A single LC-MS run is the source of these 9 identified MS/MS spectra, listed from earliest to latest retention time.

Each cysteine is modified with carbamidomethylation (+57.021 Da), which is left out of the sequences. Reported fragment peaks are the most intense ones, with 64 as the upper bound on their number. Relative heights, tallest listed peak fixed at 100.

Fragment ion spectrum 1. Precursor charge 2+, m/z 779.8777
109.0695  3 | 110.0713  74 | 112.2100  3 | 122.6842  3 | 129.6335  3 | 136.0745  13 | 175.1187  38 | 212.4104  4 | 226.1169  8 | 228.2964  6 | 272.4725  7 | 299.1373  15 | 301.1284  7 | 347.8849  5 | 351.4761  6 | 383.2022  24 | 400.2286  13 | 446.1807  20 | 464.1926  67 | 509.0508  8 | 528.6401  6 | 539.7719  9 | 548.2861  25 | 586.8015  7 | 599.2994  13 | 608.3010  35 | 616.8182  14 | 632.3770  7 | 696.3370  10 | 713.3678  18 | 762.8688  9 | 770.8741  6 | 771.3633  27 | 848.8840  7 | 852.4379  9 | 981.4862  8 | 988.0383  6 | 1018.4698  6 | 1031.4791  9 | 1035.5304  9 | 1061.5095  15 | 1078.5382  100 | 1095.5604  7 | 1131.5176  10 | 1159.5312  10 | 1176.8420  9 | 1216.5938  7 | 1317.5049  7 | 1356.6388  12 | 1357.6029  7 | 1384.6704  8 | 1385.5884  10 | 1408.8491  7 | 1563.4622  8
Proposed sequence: YYHPERANQPQR
Assignment confidence: firm, 99%
Other contenders: none found
Explained intensity: 72% | Measured neutral mass: 1557.741 Da
Peak labels:
109.0695  3 = unknown | 110.0713  74 = imm. H | 112.2100  3 = unknown | 122.6842  3 = unknown | 129.6335  3 = unknown | 136.0745  13 = imm. Y | 175.1187  38 = y1 | 212.4104  4 = unknown | 226.1169  8 = int QP | 228.2964  6 = unknown | 272.4725  7 = unknown | 299.1373  15 = a2 | 301.1284  7 = int YH | 347.8849  5 = unknown | 351.4761  6 = unknown | 383.2022  24 = y3-NH3 | 400.2286  13 = y3 | 446.1807  20 = b3-H2O | 464.1926  67 = b3 | 509.0508  8 = unknown | 528.6401  6 = unknown | 539.7719  9 = y9-NH3(2+) | 548.2861  25 = y9(2+) | 586.8015  7 = unknown | 599.2994  13 = unknown | 608.3010  35 = y10-NH3(2+) | 616.8182  14 = y10(2+) | 632.3770  7 = unknown | 696.3370  10 = y6-NH3 | 713.3678  18 = y6 | 762.8688  9 = unknown | 770.8741  6 = precursor-H2O(2+) | 771.3633  27 = precursor-NH3(2+) | 848.8840  7 = unknown | 852.4379  9 = y7-NH3 | 981.4862  8 = y8-NH3 | 988.0383  6 = unknown | 1018.4698  6 = unknown | 1031.4791  9 = b8 | 1035.5304  9 = unknown | 1061.5095  15 = unknown | 1078.5382  100 = y9-NH3 | 1095.5604  7 = y9 | 1131.5176  10 = unknown | 1159.5312  10 = b9 | 1176.8420  9 = unknown | 1216.5938  7 = unknown | 1317.5049  7 = unknown | 1356.6388  12 = unknown | 1357.6029  7 = unknown | 1384.6704  8 = unknown | 1385.5884  10 = unknown | 1408.8491  7 = unknown | 1563.4622  8 = unknown

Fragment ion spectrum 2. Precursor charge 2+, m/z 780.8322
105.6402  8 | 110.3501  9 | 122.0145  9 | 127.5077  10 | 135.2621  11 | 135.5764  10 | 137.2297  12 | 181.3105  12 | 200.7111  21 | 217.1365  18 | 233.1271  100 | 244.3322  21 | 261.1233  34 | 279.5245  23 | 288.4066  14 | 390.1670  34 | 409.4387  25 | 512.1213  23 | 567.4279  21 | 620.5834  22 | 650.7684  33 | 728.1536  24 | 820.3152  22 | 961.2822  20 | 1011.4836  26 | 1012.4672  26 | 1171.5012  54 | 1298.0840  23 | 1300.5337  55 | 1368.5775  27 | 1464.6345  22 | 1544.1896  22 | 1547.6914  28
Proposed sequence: PYECTECGKNFR
Assignment confidence: good, 90%
Other contenders: none found
Explained intensity: 41% | Measured neutral mass: 1559.650 Da
Peak labels:
105.6402  8 = unknown | 110.3501  9 = unknown | 122.0145  9 = unknown | 127.5077  10 = unknown | 135.2621  11 = unknown | 135.5764  10 = unknown | 137.2297  12 = unknown | 181.3105  12 = unknown | 200.7111  21 = unknown | 217.1365  18 = unknown | 233.1271  100 = a2 | 244.3322  21 = unknown | 261.1233  34 = b2 | 279.5245  23 = unknown | 288.4066  14 = unknown | 390.1670  34 = b3 | 409.4387  25 = unknown | 512.1213  23 = unknown | 567.4279  21 = unknown | 620.5834  22 = unknown | 650.7684  33 = y10(2+) | 728.1536  24 = unknown | 820.3152  22 = unknown | 961.2822  20 = unknown | 1011.4836  26 = y8 | 1012.4672  26 = unknown | 1171.5012  54 = y9 | 1298.0840  23 = unknown | 1300.5337  55 = y10 | 1368.5775  27 = unknown | 1464.6345  22 = unknown | 1544.1896  22 = unknown | 1547.6914  28 = unknown

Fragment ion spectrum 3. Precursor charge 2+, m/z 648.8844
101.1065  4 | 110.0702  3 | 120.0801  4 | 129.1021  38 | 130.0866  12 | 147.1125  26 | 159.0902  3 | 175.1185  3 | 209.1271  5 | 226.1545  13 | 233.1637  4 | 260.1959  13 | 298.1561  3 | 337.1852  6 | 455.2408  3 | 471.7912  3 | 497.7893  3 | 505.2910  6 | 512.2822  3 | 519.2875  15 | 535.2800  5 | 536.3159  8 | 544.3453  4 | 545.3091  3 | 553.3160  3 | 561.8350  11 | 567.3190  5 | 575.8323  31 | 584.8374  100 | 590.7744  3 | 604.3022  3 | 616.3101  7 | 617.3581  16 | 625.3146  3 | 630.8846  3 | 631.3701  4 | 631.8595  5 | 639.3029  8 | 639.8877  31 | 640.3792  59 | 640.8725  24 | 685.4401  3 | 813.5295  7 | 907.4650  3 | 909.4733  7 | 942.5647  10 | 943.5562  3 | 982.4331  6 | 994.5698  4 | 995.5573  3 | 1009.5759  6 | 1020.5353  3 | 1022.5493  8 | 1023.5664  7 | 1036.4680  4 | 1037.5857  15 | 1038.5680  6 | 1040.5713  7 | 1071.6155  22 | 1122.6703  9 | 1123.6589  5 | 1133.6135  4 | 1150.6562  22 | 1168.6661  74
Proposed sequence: KPEEIRGGGLLK
Assignment confidence: firm, 99%
Other contenders: none found
Explained intensity: 57% | Measured neutral mass: 1295.754 Da
Peak labels:
101.1065  4 = a1 | 110.0702  3 = unknown | 120.0801  4 = unknown | 129.1021  38 = y1-H2O | 130.0866  12 = y1-NH3 | 147.1125  26 = y1 | 159.0902  3 = unknown | 175.1185  3 = unknown | 209.1271  5 = b2-NH3 | 226.1545  13 = b2 | 233.1637  4 = unknown | 260.1959  13 = y2 | 298.1561  3 = unknown | 337.1852  6 = b3-H2O | 455.2408  3 = unknown | 471.7912  3 = y9(2+) | 497.7893  3 = unknown | 505.2910  6 = unknown | 512.2822  3 = unknown | 519.2875  15 = b10(2+) | 535.2800  5 = unknown | 536.3159  8 = y10(2+) | 544.3453  4 = y6 | 545.3091  3 = unknown | 553.3160  3 = unknown | 561.8350  11 = unknown | 567.3190  5 = b11-NH3(2+) | 575.8323  31 = b11(2+) | 584.8374  100 = y11(2+) | 590.7744  3 = unknown | 604.3022  3 = unknown | 616.3101  7 = unknown | 617.3581  16 = unknown | 625.3146  3 = unknown | 630.8846  3 = unknown | 631.3701  4 = unknown | 631.8595  5 = unknown | 639.3029  8 = unknown | 639.8877  31 = unknown | 640.3792  59 = unknown | 640.8725  24 = unknown | 685.4401  3 = unknown | 813.5295  7 = y8 | 907.4650  3 = b9-NH3 | 909.4733  7 = unknown | 942.5647  10 = y9 | 943.5562  3 = unknown | 982.4331  6 = unknown | 994.5698  4 = unknown | 995.5573  3 = unknown | 1009.5759  6 = unknown | 1020.5353  3 = unknown | 1022.5493  8 = unknown | 1023.5664  7 = unknown | 1036.4680  4 = unknown | 1037.5857  15 = unknown | 1038.5680  6 = unknown | 1040.5713  7 = unknown | 1071.6155  22 = y10 | 1122.6703  9 = unknown | 1123.6589  5 = unknown | 1133.6135  4 = unknown | 1150.6562  22 = b11 | 1168.6661  74 = y11

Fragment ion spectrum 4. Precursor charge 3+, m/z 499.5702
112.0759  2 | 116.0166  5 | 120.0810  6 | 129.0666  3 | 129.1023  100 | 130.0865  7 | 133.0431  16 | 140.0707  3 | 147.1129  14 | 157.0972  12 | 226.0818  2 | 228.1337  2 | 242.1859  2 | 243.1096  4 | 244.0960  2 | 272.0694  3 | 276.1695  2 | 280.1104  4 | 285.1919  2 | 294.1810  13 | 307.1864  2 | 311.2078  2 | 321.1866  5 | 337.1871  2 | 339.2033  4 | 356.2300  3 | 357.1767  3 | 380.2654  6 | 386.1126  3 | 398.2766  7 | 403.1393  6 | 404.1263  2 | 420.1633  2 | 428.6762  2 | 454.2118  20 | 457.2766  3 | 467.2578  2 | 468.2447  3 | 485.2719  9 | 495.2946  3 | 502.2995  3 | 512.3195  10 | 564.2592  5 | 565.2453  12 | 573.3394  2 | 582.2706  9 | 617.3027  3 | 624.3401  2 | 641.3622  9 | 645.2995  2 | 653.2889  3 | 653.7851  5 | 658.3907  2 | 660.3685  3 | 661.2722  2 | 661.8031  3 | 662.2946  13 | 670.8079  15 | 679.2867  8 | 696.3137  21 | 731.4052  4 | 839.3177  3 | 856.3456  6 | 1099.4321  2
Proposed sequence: GVKLNECNQCFK
Assignment confidence: firm, 99%
Other contenders: none found
Explained intensity: 84% | Measured neutral mass: 1495.689 Da
Peak labels:
112.0759  2 = unknown | 116.0166  5 = unknown | 120.0810  6 = imm. F | 129.0666  3 = unknown | 129.1023  100 = a2 | 130.0865  7 = y1-NH3 | 133.0431  16 = imm. C(cam) | 140.0707  3 = unknown | 147.1129  14 = y1 | 157.0972  12 = b2 | 226.0818  2 = unknown | 228.1337  2 = int LN | 242.1859  2 = int KL | 243.1096  4 = int NQ | 244.0960  2 = unknown | 272.0694  3 = unknown | 276.1695  2 = y2-H2O | 280.1104  4 = unknown | 285.1919  2 = b3 | 294.1810  13 = y2 | 307.1864  2 = unknown | 311.2078  2 = unknown | 321.1866  5 = b6(2+) | 337.1871  2 = unknown | 339.2033  4 = unknown | 356.2300  3 = int KLN | 357.1767  3 = int LNE | 380.2654  6 = b4-H2O | 386.1126  3 = int NEC-H2O | 398.2766  7 = b4 | 403.1393  6 = int CNQ | 404.1263  2 = int NEC | 420.1633  2 = y6-NH3(2+) | 428.6762  2 = y6(2+) | 454.2118  20 = y3 | 457.2766  3 = unknown | 467.2578  2 = unknown | 468.2447  3 = unknown | 485.2719  9 = int KLNE | 495.2946  3 = b5-NH3 | 502.2995  3 = unknown | 512.3195  10 = b5 | 564.2592  5 = y4-H2O | 565.2453  12 = y4-NH3 | 573.3394  2 = unknown | 582.2706  9 = y4 | 617.3027  3 = unknown | 624.3401  2 = b6-NH3 | 641.3622  9 = b6 | 645.2995  2 = unknown | 653.2889  3 = unknown | 653.7851  5 = unknown | 658.3907  2 = unknown | 660.3685  3 = unknown | 661.2722  2 = unknown | 661.8031  3 = y10-H2O(2+) | 662.2946  13 = y10-NH3(2+) | 670.8079  15 = y10(2+) | 679.2867  8 = y5-NH3 | 696.3137  21 = y5 | 731.4052  4 = unknown | 839.3177  3 = y6-NH3 | 856.3456  6 = y6 | 1099.4321  2 = y8

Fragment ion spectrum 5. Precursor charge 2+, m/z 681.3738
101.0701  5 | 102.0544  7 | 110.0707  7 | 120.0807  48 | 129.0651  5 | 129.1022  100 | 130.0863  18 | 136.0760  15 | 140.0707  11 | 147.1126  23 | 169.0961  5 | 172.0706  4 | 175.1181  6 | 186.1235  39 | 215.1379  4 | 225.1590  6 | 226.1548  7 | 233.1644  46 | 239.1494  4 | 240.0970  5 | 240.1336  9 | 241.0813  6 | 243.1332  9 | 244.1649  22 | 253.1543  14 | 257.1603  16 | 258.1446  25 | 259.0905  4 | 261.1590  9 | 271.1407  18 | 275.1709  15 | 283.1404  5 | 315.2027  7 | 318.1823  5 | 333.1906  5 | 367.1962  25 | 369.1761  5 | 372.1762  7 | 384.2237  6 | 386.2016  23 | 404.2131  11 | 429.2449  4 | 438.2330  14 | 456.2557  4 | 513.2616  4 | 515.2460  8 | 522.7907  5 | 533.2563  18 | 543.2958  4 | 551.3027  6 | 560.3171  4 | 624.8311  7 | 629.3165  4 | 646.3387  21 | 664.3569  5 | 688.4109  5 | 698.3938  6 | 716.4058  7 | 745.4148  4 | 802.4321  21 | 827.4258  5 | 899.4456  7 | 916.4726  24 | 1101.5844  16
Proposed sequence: LFGKNGVLEEQK
Assignment confidence: firm, 99%
Other contenders: none found
Explained intensity: 77% | Measured neutral mass: 1360.733 Da
Peak labels:
101.0701  5 = imm. Q | 102.0544  7 = imm. E | 110.0707  7 = unknown | 120.0807  48 = imm. F | 129.0651  5 = unknown | 129.1022  100 = y1-H2O | 130.0863  18 = y1-NH3 | 136.0760  15 = unknown | 140.0707  11 = unknown | 147.1126  23 = y1 | 169.0961  5 = unknown | 172.0706  4 = int NG | 175.1181  6 = unknown | 186.1235  39 = int GK | 215.1379  4 = int LE-CO | 225.1590  6 = unknown | 226.1548  7 = unknown | 233.1644  46 = a2 | 239.1494  4 = unknown | 240.0970  5 = unknown | 240.1336  9 = unknown | 241.0813  6 = int EE-H2O | 243.1332  9 = int LE | 244.1649  22 = unknown | 253.1543  14 = unknown | 257.1603  16 = y2-H2O | 258.1446  25 = y2-NH3 | 259.0905  4 = int EE | 261.1590  9 = b2 | 271.1407  18 = int NGV | 275.1709  15 = y2 | 283.1404  5 = unknown | 315.2027  7 = unknown | 318.1823  5 = b3 | 333.1906  5 = int FGK | 367.1962  25 = unknown | 369.1761  5 = unknown | 372.1762  7 = int LEE | 384.2237  6 = int NGVL | 386.2016  23 = y3-H2O | 404.2131  11 = y3 | 429.2449  4 = b4-NH3 | 438.2330  14 = unknown | 456.2557  4 = unknown | 513.2616  4 = unknown | 515.2460  8 = y4-H2O | 522.7907  5 = y9(2+) | 533.2563  18 = y4 | 543.2958  4 = b5-NH3 | 551.3027  6 = y10(2+) | 560.3171  4 = b5 | 624.8311  7 = y11(2+) | 629.3165  4 = y5-NH3 | 646.3387  21 = y5 | 664.3569  5 = unknown | 688.4109  5 = a7 | 698.3938  6 = b7-H2O | 716.4058  7 = b7 | 745.4148  4 = y6 | 802.4321  21 = y7 | 827.4258  5 = unknown | 899.4456  7 = y8-NH3 | 916.4726  24 = y8 | 1101.5844  16 = y10

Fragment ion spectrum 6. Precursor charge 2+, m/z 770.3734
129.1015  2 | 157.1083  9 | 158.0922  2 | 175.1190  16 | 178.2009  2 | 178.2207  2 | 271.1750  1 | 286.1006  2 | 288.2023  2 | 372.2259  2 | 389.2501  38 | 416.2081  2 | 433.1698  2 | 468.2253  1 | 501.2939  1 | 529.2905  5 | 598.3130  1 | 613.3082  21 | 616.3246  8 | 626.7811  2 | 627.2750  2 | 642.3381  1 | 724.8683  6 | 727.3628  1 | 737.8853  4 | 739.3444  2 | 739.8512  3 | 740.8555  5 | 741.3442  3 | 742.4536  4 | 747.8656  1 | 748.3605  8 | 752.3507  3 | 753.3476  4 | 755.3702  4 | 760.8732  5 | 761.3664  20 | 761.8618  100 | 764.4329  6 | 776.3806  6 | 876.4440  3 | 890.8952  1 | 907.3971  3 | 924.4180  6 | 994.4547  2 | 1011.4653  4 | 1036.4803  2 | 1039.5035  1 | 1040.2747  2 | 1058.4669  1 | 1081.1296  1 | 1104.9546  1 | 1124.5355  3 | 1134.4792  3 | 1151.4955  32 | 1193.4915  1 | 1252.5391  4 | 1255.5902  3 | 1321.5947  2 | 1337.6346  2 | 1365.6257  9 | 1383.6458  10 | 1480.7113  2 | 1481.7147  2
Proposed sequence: RQMLSPYCDTLR
Assignment confidence: firm, 99%
Other contenders: none found
Explained intensity: 71% | Measured neutral mass: 1538.732 Da
Peak labels:
129.1015  2 = unknown | 157.1083  9 = y1-H2O | 158.0922  2 = y1-NH3 | 175.1190  16 = y1 | 178.2009  2 = unknown | 178.2207  2 = unknown | 271.1750  1 = y2-NH3 | 286.1006  2 = unknown | 288.2023  2 = y2 | 372.2259  2 = y3-NH3 | 389.2501  38 = y3 | 416.2081  2 = b3 | 433.1698  2 = unknown | 468.2253  1 = unknown | 501.2939  1 = a4 | 529.2905  5 = b4 | 598.3130  1 = b5-H2O | 613.3082  21 = unknown | 616.3246  8 = b5 | 626.7811  2 = b10(2+) | 627.2750  2 = unknown | 642.3381  1 = unknown | 724.8683  6 = unknown | 727.3628  1 = unknown | 737.8853  4 = unknown | 739.3444  2 = unknown | 739.8512  3 = unknown | 740.8555  5 = unknown | 741.3442  3 = unknown | 742.4536  4 = unknown | 747.8656  1 = unknown | 748.3605  8 = unknown | 752.3507  3 = unknown | 753.3476  4 = unknown | 755.3702  4 = unknown | 760.8732  5 = unknown | 761.3664  20 = precursor-H2O(2+) | 761.8618  100 = precursor-NH3(2+) | 764.4329  6 = unknown | 776.3806  6 = unknown | 876.4440  3 = b7 | 890.8952  1 = unknown | 907.3971  3 = y7-NH3 | 924.4180  6 = y7 | 994.4547  2 = unknown | 1011.4653  4 = y8 | 1036.4803  2 = b8 | 1039.5035  1 = unknown | 1040.2747  2 = unknown | 1058.4669  1 = unknown | 1081.1296  1 = unknown | 1104.9546  1 = unknown | 1124.5355  3 = y9 | 1134.4792  3 = b9-NH3 | 1151.4955  32 = b9 | 1193.4915  1 = unknown | 1252.5391  4 = b10 | 1255.5902  3 = y10 | 1321.5947  2 = unknown | 1337.6346  2 = a11 | 1365.6257  9 = b11 | 1383.6458  10 = y11 | 1480.7113  2 = unknown | 1481.7147  2 = unknown

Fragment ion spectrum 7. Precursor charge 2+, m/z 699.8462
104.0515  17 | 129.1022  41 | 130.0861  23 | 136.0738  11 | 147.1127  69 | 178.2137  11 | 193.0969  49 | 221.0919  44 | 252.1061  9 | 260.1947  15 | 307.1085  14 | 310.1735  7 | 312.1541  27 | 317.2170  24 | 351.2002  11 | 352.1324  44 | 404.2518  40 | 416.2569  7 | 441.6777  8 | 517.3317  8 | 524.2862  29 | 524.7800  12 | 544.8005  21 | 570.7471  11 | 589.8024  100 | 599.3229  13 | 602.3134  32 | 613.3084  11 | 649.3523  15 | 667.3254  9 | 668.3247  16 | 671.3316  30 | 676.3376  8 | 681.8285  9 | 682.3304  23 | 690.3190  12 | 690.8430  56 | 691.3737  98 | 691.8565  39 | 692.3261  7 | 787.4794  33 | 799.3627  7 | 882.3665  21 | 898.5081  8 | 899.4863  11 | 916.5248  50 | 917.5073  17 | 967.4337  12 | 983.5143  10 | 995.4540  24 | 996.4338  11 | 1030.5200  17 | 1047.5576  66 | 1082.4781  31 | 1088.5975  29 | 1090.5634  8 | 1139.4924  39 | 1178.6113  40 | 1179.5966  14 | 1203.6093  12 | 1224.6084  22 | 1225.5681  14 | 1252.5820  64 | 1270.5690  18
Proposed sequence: GYMMENRISGLK
Assignment confidence: firm, 99%
Other contenders: none found
Explained intensity: 63% | Measured neutral mass: 1397.678 Da
Peak labels:
104.0515  17 = imm. M | 129.1022  41 = y1-H2O | 130.0861  23 = y1-NH3 | 136.0738  11 = imm. Y | 147.1127  69 = y1 | 178.2137  11 = unknown | 193.0969  49 = a2 | 221.0919  44 = b2 | 252.1061  9 = unknown | 260.1947  15 = y2 | 307.1085  14 = unknown | 310.1735  7 = unknown | 312.1541  27 = unknown | 317.2170  24 = y3 | 351.2002  11 = unknown | 352.1324  44 = b3 | 404.2518  40 = y4 | 416.2569  7 = unknown | 441.6777  8 = b7(2+) | 517.3317  8 = y5 | 524.2862  29 = y9(2+) | 524.7800  12 = unknown | 544.8005  21 = unknown | 570.7471  11 = unknown | 589.8024  100 = y10(2+) | 599.3229  13 = unknown | 602.3134  32 = unknown | 613.3084  11 = unknown | 649.3523  15 = unknown | 667.3254  9 = unknown | 668.3247  16 = unknown | 671.3316  30 = y11(2+) | 676.3376  8 = unknown | 681.8285  9 = unknown | 682.3304  23 = unknown | 690.3190  12 = unknown | 690.8430  56 = precursor-H2O(2+) | 691.3737  98 = unknown | 691.8565  39 = unknown | 692.3261  7 = unknown | 787.4794  33 = y7 | 799.3627  7 = unknown | 882.3665  21 = b7 | 898.5081  8 = y8-H2O | 899.4863  11 = y8-NH3 | 916.5248  50 = y8 | 917.5073  17 = unknown | 967.4337  12 = unknown | 983.5143  10 = unknown | 995.4540  24 = b8 | 996.4338  11 = unknown | 1030.5200  17 = y9-NH3 | 1047.5576  66 = y9 | 1082.4781  31 = b9 | 1088.5975  29 = unknown | 1090.5634  8 = unknown | 1139.4924  39 = b10 | 1178.6113  40 = y10 | 1179.5966  14 = unknown | 1203.6093  12 = unknown | 1224.6084  22 = unknown | 1225.5681  14 = unknown | 1252.5820  64 = b11 | 1270.5690  18 = unknown

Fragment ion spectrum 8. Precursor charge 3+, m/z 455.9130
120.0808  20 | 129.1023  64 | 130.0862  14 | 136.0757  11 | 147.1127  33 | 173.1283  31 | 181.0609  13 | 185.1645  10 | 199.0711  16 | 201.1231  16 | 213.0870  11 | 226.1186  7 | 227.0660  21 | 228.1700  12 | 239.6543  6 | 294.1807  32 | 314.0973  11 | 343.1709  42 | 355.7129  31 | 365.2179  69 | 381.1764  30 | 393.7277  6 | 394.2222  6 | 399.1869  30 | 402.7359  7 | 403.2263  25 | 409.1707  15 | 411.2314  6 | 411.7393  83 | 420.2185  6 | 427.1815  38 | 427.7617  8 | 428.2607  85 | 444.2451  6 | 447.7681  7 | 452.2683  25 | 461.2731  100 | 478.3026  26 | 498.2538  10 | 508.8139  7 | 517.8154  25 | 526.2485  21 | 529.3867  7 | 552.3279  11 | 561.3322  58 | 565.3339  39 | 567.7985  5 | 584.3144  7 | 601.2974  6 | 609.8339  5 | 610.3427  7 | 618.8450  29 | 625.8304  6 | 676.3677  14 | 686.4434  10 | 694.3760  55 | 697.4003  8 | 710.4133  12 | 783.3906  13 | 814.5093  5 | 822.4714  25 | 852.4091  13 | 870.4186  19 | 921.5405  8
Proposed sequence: EDSLVKESLAFK
Assignment confidence: firm, 99%
Other contenders: none found
Explained intensity: 69% | Measured neutral mass: 1364.717 Da
Peak labels:
120.0808  20 = imm. F | 129.1023  64 = y1-H2O | 130.0862  14 = y1-NH3 | 136.0757  11 = unknown | 147.1127  33 = y1 | 173.1283  31 = int SL-CO | 181.0609  13 = unknown | 185.1645  10 = unknown | 199.0711  16 = unknown | 201.1231  16 = int SL | 213.0870  11 = unknown | 226.1186  7 = unknown | 227.0660  21 = b2-H2O | 228.1700  12 = int VK | 239.6543  6 = y4(2+) | 294.1807  32 = y2 | 314.0973  11 = b3-H2O | 343.1709  42 = unknown | 355.7129  31 = unknown | 365.2179  69 = y3 | 381.1764  30 = unknown | 393.7277  6 = unknown | 394.2222  6 = unknown | 399.1869  30 = unknown | 402.7359  7 = y7-H2O(2+) | 403.2263  25 = y7-NH3(2+) | 409.1707  15 = unknown | 411.2314  6 = unknown | 411.7393  83 = y7(2+) | 420.2185  6 = unknown | 427.1815  38 = b4-H2O | 427.7617  8 = unknown | 428.2607  85 = unknown | 444.2451  6 = int VKES | 447.7681  7 = unknown | 452.2683  25 = y8-H2O(2+) | 461.2731  100 = y8(2+) | 478.3026  26 = y4 | 498.2538  10 = unknown | 508.8139  7 = y9-H2O(2+) | 517.8154  25 = y9(2+) | 526.2485  21 = b5-H2O | 529.3867  7 = unknown | 552.3279  11 = y10-H2O(2+) | 561.3322  58 = y10(2+) | 565.3339  39 = y5 | 567.7985  5 = unknown | 584.3144  7 = unknown | 601.2974  6 = unknown | 609.8339  5 = y11-H2O(2+) | 610.3427  7 = unknown | 618.8450  29 = y11(2+) | 625.8304  6 = unknown | 676.3677  14 = y6-H2O | 686.4434  10 = unknown | 694.3760  55 = y6 | 697.4003  8 = unknown | 710.4133  12 = unknown | 783.3906  13 = b7-H2O | 814.5093  5 = unknown | 822.4714  25 = y7 | 852.4091  13 = unknown | 870.4186  19 = b8-H2O | 921.5405  8 = y8

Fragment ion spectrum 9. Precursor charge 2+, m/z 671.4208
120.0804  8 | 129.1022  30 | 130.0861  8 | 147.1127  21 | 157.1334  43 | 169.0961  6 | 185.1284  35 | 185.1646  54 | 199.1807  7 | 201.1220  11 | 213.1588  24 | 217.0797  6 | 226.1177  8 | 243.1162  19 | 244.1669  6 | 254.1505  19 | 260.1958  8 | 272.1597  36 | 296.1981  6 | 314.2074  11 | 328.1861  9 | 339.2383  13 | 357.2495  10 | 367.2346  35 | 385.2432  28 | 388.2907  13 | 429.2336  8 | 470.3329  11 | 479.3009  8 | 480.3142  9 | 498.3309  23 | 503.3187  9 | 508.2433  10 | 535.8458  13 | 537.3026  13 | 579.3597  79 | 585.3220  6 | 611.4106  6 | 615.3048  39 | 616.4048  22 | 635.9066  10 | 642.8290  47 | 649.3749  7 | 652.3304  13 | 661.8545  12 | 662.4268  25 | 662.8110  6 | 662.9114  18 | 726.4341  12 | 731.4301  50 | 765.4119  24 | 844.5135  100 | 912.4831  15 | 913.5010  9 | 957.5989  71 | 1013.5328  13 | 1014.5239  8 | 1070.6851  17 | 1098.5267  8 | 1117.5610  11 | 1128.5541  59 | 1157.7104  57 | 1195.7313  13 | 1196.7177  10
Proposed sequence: ALSLLLDIDKIK
Assignment confidence: firm, 99%
Other contenders: none found
Explained intensity: 65% | Measured neutral mass: 1340.827 Da
Peak labels:
120.0804  8 = unknown | 129.1022  30 = y1-H2O | 130.0861  8 = y1-NH3 | 147.1127  21 = y1 | 157.1334  43 = a2 | 169.0961  6 = unknown | 185.1284  35 = b2 | 185.1646  54 = unknown | 199.1807  7 = unknown | 201.1220  11 = int LS | 213.1588  24 = unknown | 217.0797  6 = unknown | 226.1177  8 = unknown | 243.1162  19 = unknown | 244.1669  6 = a3 | 254.1505  19 = b3-H2O | 260.1958  8 = y2 | 272.1597  36 = b3 | 296.1981  6 = int LSL-H2O | 314.2074  11 = int LSL | 328.1861  9 = unknown | 339.2383  13 = unknown | 357.2495  10 = a4 | 367.2346  35 = b4-H2O | 385.2432  28 = b4 | 388.2907  13 = y3 | 429.2336  8 = unknown | 470.3329  11 = a5 | 479.3009  8 = y8(2+) | 480.3142  9 = b5-H2O | 498.3309  23 = b5 | 503.3187  9 = y4 | 508.2433  10 = unknown | 535.8458  13 = y9(2+) | 537.3026  13 = unknown | 579.3597  79 = y10(2+) | 585.3220  6 = unknown | 611.4106  6 = b6 | 615.3048  39 = unknown | 616.4048  22 = y5 | 635.9066  10 = y11(2+) | 642.8290  47 = unknown | 649.3749  7 = unknown | 652.3304  13 = unknown | 661.8545  12 = unknown | 662.4268  25 = precursor-H2O(2+) | 662.8110  6 = unknown | 662.9114  18 = precursor-NH3(2+) | 726.4341  12 = b7 | 731.4301  50 = y6 | 765.4119  24 = unknown | 844.5135  100 = y7 | 912.4831  15 = unknown | 913.5010  9 = unknown | 957.5989  71 = y8 | 1013.5328  13 = unknown | 1014.5239  8 = unknown | 1070.6851  17 = y9 | 1098.5267  8 = unknown | 1117.5610  11 = unknown | 1128.5541  59 = unknown | 1157.7104  57 = y10 | 1195.7313  13 = b11 | 1196.7177  10 = unknown

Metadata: Recorded for this sample: run type: standard. Precursors were fragmented using HCD. Source: synthetic peptides.